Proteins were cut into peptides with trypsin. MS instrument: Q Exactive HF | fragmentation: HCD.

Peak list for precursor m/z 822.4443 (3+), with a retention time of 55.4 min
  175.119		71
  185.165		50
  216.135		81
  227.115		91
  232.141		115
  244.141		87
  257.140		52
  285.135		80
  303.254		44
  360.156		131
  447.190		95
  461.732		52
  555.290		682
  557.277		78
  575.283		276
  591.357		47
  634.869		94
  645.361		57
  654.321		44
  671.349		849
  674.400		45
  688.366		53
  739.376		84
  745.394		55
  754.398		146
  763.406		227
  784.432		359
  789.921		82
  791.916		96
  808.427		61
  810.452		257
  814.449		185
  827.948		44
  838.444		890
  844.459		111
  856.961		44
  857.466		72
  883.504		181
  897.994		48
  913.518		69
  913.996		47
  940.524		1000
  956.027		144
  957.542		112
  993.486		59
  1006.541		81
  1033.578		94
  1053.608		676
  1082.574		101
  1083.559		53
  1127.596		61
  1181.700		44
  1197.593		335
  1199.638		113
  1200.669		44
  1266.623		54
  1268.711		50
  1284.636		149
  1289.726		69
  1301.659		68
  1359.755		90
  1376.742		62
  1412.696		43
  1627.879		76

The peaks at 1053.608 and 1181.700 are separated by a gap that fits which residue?
gap=128.092; residue=lysine (K); residue mass=128.095

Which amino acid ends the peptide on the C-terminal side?
Residue: arginine (R).

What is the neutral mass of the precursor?
2464.311 Da, from (m/z − 1.00728) × 3.

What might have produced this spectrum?
SRPVDPSVPFDSKLGVIPNVEGR
Conf.: 99%
Also possible: -

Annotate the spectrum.
175.119 (y1), 216.135 (SK internal), 227.115 (b2-NH3), 232.141 (y2), 244.141 (b2), 360.156 (PFD internal), 447.190 (PFDS internal), 555.290 (b5), 557.277 (y5-NH3), 575.283 (PFDSK internal), 591.357 (y11 2+), 634.869 (y12 2+), 654.321 (y6-NH3), 671.349 (y6), 688.366 (PFDSKL internal), 739.376 (b7), 754.398 (b14-H2O 2+), 763.406 (b14 2+), 784.432 (y7), 791.916 (b15 2+), 810.452 (a8), 814.449 (y15 2+), 838.444 (b8), 883.504 (y8), 897.994 (b17 2+), 940.524 (y9), 956.027 (y18 2+), 1053.608 (y10), 1082.574 (b10), 1181.700 (y11), 1197.593 (b11), 1266.623 (b12-H2O), 1284.636 (b12), 1627.879 (y15)

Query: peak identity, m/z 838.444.
The peak at m/z 838.444 comes from b8, that is, the first 8 residues (SRPVDPSV), charge 1+.

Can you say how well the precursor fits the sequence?
A theoretical m/z of 822.4431 puts the error at +1.5 ppm.